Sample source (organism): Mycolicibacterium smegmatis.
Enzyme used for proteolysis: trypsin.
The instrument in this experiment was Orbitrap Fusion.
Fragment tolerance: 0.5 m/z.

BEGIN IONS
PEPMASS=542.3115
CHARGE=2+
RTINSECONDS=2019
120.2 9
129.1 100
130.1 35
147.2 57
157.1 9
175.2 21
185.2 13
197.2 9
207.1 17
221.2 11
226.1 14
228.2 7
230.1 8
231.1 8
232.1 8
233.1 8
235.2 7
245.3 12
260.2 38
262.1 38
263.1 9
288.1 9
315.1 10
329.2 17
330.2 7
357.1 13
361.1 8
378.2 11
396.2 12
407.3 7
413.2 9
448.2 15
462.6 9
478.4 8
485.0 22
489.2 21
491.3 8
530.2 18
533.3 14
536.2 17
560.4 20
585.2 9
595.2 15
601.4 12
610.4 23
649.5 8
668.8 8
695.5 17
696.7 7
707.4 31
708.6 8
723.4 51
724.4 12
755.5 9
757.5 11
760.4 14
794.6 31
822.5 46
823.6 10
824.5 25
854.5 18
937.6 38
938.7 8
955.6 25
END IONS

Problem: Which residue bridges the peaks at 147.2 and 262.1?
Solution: That is a gap of 114.9, so it matches aspartate (D) (residue mass 115.0).

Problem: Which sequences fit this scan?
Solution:
  DGRPLALVDK | confident

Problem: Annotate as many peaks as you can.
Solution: y1 (147.2), y2 (262.1), y3 (361.1), y7 (755.5), y9^2 (485.0), b3 (329.2), b6 (610.4), b7 (723.4), b8 (822.5), b9 (937.6), y1-H2O (129.1), a7 (695.5), precursor-H2O^2 (533.3), b7 M+1 (724.4), b8 M+1 (823.6), b9 M+1 (938.7)

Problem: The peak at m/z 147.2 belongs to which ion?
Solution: The ion y1 gives the peak at m/z 147.2; it corresponds to the last residue (K), charge 1+.

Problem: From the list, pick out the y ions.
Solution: y1, y2, y3, y7 and y9.